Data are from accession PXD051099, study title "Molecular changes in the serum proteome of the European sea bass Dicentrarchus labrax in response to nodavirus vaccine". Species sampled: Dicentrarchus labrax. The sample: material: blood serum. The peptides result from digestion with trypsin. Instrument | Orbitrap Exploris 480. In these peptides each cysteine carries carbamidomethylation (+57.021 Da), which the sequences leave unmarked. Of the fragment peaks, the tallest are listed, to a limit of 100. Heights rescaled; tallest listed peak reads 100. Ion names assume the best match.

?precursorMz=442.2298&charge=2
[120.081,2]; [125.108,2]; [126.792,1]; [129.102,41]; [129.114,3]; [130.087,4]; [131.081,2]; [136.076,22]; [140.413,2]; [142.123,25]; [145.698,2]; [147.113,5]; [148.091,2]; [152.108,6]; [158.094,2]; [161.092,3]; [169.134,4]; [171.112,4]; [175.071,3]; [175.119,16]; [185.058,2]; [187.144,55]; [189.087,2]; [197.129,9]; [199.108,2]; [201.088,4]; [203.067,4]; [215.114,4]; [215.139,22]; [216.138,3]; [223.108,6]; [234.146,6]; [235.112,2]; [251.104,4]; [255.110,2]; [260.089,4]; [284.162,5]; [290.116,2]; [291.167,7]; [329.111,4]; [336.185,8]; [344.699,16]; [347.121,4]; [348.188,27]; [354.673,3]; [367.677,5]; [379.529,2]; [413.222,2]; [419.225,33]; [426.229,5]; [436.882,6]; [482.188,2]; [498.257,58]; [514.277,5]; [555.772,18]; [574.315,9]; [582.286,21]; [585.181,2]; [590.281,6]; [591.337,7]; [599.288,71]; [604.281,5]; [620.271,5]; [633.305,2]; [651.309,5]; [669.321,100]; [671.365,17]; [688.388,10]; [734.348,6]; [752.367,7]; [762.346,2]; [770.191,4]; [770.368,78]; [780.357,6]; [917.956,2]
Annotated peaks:
ion	m/z
y1-18	129.102
y1-17	130.087
Y immonium	136.076
y1	147.113
internal-TS-28	161.092
a2	187.144
internal-TS	189.087
b2-18	197.129
b2	215.139
internal-SY-28	223.108
y2	234.146
internal-SY	251.104
b3-18	284.162
y3	291.167
y4	348.188
y5	419.225
y6	582.286
y7-18	651.309
y7	669.321
y8	770.368
Suggested sequence: ITSYAGGSK
Match probability: 99%
PTMs: none | Molecular formula: C38H62N10O14 | Monoisotopic mass: 882.4447 Da | Bond coverage: 8 of 8